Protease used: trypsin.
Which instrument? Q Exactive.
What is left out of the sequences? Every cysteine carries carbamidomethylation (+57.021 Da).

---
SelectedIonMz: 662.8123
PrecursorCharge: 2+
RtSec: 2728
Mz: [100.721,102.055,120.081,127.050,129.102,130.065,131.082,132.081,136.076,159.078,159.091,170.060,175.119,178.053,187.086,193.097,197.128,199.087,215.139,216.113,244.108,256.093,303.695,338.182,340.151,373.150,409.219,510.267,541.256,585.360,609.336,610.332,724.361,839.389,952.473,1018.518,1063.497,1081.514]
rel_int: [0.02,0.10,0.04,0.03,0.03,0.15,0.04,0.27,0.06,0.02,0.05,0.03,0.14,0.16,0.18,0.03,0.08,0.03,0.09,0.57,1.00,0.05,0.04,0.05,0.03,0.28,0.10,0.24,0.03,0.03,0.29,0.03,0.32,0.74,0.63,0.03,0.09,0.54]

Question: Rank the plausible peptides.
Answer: GWEIDDVTAYR
Confidence: very strong, 99%

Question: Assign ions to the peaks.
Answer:
mz,ion
175.119,y1
338.182,y2
409.219,y3
510.267,y4
609.336,y5
724.361,y6
839.389,y7
952.473,y8
1081.514,y9
541.256,y9^2
244.108,b2
373.150,b3
1063.497,y9-H2O
216.113,a2
102.055,imm. E
136.076,imm. Y
159.091,imm. W